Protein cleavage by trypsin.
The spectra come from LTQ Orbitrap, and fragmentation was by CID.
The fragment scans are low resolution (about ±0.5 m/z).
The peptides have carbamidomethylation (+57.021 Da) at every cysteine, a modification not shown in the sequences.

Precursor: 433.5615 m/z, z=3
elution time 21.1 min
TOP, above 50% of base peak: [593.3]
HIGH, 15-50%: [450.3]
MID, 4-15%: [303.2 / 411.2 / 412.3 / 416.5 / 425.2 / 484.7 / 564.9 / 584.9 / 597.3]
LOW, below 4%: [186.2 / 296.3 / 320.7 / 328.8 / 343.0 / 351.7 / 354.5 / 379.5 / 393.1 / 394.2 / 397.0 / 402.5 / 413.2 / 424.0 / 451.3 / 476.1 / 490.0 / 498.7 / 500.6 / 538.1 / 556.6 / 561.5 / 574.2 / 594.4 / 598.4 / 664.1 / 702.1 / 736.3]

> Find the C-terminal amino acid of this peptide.
That is arginine (R).

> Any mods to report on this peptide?
Yes, the peptide carries oxidation on M5.

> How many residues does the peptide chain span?
11 residues.

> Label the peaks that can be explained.
mz,ion
303.2,y(3) +GAR
450.3,y(4) +F
597.3,y(5) +F
500.6,y(8) 2+ +QM(ox)Q
564.9,y(9) 2+ +K
593.3,y(10) 2+ +G
351.7,b(6) 2+
425.2,b(7) 2+ +F
451.3,y(4) isotope
598.4,y(5) isotope

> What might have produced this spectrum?
- IGKQM(ox)QFFGAR: secure, 99%

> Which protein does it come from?
Formate acetyltransferase (C8U37_10827, A0A2T5IKY9), residues 413 to 423.

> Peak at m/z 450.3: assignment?
m/z 450.3 is due to y(4), that is, the last 4 residues (FGAR), charge 1+.